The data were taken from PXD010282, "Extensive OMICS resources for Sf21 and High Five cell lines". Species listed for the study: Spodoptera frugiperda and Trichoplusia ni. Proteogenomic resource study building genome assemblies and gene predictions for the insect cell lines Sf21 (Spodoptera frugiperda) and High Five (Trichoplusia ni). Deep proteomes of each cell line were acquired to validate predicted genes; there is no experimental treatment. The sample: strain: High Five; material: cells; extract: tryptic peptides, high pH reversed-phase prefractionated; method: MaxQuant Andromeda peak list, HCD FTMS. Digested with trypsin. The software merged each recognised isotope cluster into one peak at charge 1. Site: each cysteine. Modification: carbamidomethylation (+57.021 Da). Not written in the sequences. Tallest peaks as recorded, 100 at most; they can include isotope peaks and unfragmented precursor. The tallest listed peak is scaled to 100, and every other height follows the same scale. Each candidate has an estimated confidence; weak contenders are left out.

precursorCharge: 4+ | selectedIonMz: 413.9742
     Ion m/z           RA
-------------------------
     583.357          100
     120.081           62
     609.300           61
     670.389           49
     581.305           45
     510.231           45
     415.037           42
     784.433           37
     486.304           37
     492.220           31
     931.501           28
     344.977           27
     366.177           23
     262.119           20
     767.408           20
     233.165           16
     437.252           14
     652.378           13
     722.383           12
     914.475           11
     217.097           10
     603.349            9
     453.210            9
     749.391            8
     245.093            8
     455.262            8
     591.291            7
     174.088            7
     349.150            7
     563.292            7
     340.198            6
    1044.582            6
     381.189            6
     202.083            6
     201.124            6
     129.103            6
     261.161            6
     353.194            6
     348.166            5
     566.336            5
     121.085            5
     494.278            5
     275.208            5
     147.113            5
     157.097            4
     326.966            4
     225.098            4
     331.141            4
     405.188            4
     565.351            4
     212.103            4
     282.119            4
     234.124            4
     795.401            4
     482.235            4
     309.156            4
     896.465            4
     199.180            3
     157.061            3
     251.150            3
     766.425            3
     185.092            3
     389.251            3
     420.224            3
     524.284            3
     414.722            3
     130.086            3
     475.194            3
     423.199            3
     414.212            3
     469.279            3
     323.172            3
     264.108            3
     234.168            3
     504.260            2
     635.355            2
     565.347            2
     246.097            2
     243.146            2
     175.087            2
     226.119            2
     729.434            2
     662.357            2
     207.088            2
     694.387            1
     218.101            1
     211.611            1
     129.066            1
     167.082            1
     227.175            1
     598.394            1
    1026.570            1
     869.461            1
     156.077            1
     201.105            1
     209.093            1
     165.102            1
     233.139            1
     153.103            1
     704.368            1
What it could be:
* DLHSGVLFNSPPNKK: 99%
Chemical formula: C74H117N21O22
Error: -0.3 ppm
Share of listed intensity explained: 80%
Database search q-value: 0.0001
Species: Trichoplusia ni
Measured neutral mass: 1651.868 Da
Order taken from the database: D1-H3
Assignments: imm F 120.081 | imm F M+1 121.085 | y1-H2O 129.103 | y1-NH3 130.086 | y1 147.113 | internal GV 157.097 | internal SP-H2O 167.082 | internal NS-CO 174.088 | internal SP 185.092 | a2 201.124 | internal NS 202.083 | internal HS-H2O 207.088 | internal PN 212.103 | internal HS 225.098 | internal LF-CO 233.165 | internal FN-CO 234.124 | internal LF-CO M+1 234.168 | internal NK 243.146 | internal LH 251.150 | internal LF 261.161 | internal FN 262.119 | internal HSG-H2O 264.108 | y2 275.208 | internal HSG 282.119 | internal PPN 309.156 | internal FNS-H2O 331.141 | internal PNK 340.198 | b3-H2O 348.166 | internal FNS 349.150 | b3 366.177 | internal HSGV 381.189 | y3 389.251 | internal PPNK 437.252 | b4 453.210 | y4-NH3 469.279 | a5 482.235 | y4 486.304 | b5-H2O 492.220 | b5 510.231 | y5-NH3 566.336 | a6 581.305 | y5 583.357 | b6-H2O 591.291 | b6 609.300 | y12-H2O²⁺ 635.355 | y6-H2O 652.378 | y6 670.389 | a7 694.387 | b7-H2O 704.368 | b7 722.383 | y7-H2O 766.425 | y7-NH3 767.408 | y7 784.433 | y8-NH3 914.475 | y8 931.501 | y9-H2O 1026.570 | y9 1044.582